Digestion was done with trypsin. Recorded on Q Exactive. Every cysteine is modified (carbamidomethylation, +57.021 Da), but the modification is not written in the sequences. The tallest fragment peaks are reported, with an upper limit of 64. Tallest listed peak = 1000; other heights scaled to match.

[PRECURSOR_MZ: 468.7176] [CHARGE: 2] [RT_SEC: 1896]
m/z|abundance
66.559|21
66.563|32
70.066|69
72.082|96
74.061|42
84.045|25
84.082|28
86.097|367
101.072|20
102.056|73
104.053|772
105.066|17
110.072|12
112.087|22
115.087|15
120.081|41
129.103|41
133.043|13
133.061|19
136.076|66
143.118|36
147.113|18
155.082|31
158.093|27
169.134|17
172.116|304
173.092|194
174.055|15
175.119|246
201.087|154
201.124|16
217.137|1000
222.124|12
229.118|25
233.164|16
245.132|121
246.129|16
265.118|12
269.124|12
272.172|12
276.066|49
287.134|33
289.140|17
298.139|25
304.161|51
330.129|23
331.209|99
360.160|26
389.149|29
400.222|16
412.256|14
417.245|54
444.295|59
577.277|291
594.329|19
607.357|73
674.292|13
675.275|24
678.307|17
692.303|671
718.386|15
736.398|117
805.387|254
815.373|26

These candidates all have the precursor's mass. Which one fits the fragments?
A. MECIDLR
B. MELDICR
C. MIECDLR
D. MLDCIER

D
Matched b and y ions: 2 for A, 2 for B, 4 for C and 9 for D.

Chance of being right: 0.99
Assignments: imm E-H2O 84.045; imm L/I 86.097; imm E 102.056; imm M 104.053; imm R-NH3 112.087; imm C(cam) 133.043; y1-NH3+ 158.093; y1+ 175.119; internal LD-CO 201.124; a2+ 217.137; internal LD 229.118; b2+ 245.132; internal DC 276.066; y2-NH3+ 287.134; y4++ 289.140; y2+ 304.161; b3+ 360.160; internal LDC 389.149; y3-NH3+ 400.222; y3+ 417.245; y4+ 577.277; y5-H2O+ 674.292; y5-NH3+ 675.275; y5+ 692.303; y6+ 805.387